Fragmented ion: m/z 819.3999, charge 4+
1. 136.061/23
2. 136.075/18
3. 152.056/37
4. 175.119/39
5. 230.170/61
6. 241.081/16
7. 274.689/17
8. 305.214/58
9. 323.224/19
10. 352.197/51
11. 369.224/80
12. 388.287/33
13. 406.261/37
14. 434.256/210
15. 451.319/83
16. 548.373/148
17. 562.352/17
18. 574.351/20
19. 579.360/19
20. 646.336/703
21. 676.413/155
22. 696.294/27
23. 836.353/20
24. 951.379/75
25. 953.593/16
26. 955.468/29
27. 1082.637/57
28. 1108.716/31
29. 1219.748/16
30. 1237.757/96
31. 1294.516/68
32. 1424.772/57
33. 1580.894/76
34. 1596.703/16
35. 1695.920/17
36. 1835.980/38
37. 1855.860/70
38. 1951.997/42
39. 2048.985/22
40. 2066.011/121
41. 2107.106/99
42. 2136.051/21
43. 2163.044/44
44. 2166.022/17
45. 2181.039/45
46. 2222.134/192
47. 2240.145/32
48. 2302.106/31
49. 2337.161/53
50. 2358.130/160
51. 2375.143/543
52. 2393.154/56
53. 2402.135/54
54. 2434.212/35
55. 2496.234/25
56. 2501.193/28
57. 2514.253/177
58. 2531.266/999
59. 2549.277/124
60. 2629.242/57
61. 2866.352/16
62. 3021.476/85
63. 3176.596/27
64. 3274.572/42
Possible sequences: {"[TMTpro]-EPDPPDDRDAS[Phospho]DVEDEK[TMTpro]PPLPPR": "99%"}
PTMs: a TMTpro tag on the N-terminus, phosphorylation on S11 and a TMTpro tag on K17
Theoretical neutral mass: 3273.5688 Da
Precursor error: +0.5 ppm
Explained intensity: 57%
Backbone bonds with an ion: 12 of 22
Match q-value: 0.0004
From protein: Phosphatidylinositol 3,4,5-trisphosphate 5-phosphatase 2 (Inppl1, Q6P549)
Residues: 122-144
Observed mass: 3273.570 Da
Stretches of unproven order: P2-D3, P4-D6, D7-R8, D9-S11, V13-D15, P19-L20
Annotation:
175.119 → y1
305.214 → intact tag
352.197 → y3-NH3
369.224 → y3
406.261 → a1
434.256 → b1
562.352 → internal EK[TMTpro]
579.360 → y5
646.336 → b3
676.413 → y6
696.294 → internal PPDDRD
955.468 → b6
1108.716 → y7
1219.748 → y8-H2O
1237.757 → y8
1580.894 → y11
1596.703 → b12-H3PO4
1695.920 → y12
1835.980 → y14-H3PO4
2048.985 → y15
2107.106 → y16-H3PO4
2222.134 → y17-H3PO4
2302.106 → y17-H2O
2337.161 → y18-H3PO4
2434.212 → y19-H3PO4
2501.193 → b17-H3PO4
2531.266 → y20-H3PO4
2629.242 → y20
3274.572 → p

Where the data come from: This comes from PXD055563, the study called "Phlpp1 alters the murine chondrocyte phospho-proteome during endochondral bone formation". Origin (species): Mus musculus. Experimental condition: material: chondrocytes; extract: phosphopeptide enriched (Fe-NTA); fraction: 07. The peptides result from digestion with trypsin. The peptides were measured on Orbitrap Fusion Lumos.